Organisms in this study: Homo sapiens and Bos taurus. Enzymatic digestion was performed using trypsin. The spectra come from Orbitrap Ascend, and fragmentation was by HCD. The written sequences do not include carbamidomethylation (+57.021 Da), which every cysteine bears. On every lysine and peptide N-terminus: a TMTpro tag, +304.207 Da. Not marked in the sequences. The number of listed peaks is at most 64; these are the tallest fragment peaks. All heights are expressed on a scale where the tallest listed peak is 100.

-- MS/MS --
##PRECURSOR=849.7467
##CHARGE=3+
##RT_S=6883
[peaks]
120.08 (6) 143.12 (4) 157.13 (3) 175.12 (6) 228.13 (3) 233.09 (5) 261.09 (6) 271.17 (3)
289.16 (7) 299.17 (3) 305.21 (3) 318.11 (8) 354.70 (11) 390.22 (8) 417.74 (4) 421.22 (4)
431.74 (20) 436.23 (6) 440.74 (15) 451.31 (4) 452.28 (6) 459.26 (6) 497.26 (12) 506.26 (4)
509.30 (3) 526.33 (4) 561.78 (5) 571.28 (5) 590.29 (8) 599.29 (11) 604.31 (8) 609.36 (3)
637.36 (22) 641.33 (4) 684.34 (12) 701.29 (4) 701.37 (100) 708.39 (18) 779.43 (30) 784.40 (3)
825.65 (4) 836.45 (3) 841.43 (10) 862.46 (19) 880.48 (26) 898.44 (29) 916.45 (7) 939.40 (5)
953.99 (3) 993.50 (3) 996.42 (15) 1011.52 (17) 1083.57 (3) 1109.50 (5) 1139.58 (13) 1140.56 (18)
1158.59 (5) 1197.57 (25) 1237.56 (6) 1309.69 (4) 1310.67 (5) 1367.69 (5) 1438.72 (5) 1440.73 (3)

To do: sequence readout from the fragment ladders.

Precursor (3+) at m/z 849.7467: neutral mass 2546.218 Da.

The y series is read from the C-terminus and starts from water plus a proton (19.018):
y1 175.12: +156.10 = R
y2 289.16: +114.04 = N
y3 436.23: +147.07 = F
y5 604.31: +168.08 = tentatively A + P, order unknown
y6 701.37: +97.06 = P
y? 939.40: +238.03 = a gap of unknown composition
y? 996.42: +57.02 = G
y? 1109.50: +113.08 = L/I
y? 1237.56: +128.06 = tentatively Q, or A + G, order unknown
Mass difference, last y ion to MH+: 1309.67 = a gap of unknown composition

b series (read from the N-terminus; start 1.007, a proton):
b1 452.28: +451.27 = F with the terminal +304.21
b2 509.30: +57.02 = G
b3 637.36: +128.06 = Q
b4 708.39: +71.03 = A
b5 779.43: +71.04 = A
b6 880.48: +101.05 = T
b7 1011.52: +131.04 = M
b8 1140.56: +129.04 = E
b9 1197.57: +57.01 = G
b10 1310.67: +113.10 = L/I
b11 1367.69: +57.02 = G
b12 1438.72: +71.03 = A

These steps get as far as FGQAATMEGLGALG[238.03 Da]P[168.08 Da]FNR, leaving the gaps open. Any L could be I.

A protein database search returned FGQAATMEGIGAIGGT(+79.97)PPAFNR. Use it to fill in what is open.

Gap 238.03 -> GT(+79.97) (238.035)
Gap 168.08 -> PA (168.090)
Peptide mass: 2546.231 Da (calculated).

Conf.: confident
Peak identities:
120.08: imm F
175.12: y1
228.13: int(GIG)
233.09: int(TM)
261.09: int(ME)
289.16: y2
299.17: int(GIGA)
305.21: tag ion
318.11: int(MEG)
421.22: y8-98^2
436.23: y3
452.28: b1
506.26: y10-98^2
509.30: b2
604.31: y5
609.36: a3
637.36: b3
684.34: y6-17
701.37: y6
708.39: b4
779.43: b5
784.40: y7-98
841.43: y8-98
862.46: b6-18
880.48: b6
898.44: y9-98
939.40: y8
993.50: b7-18
996.42: y9
1011.52: b7
1109.50: y10
1139.58: y12-98
1140.56: b8
1197.57: b9
1237.56: y12
1309.69: y14-98
1310.67: b10
1367.69: b11
1438.72: b12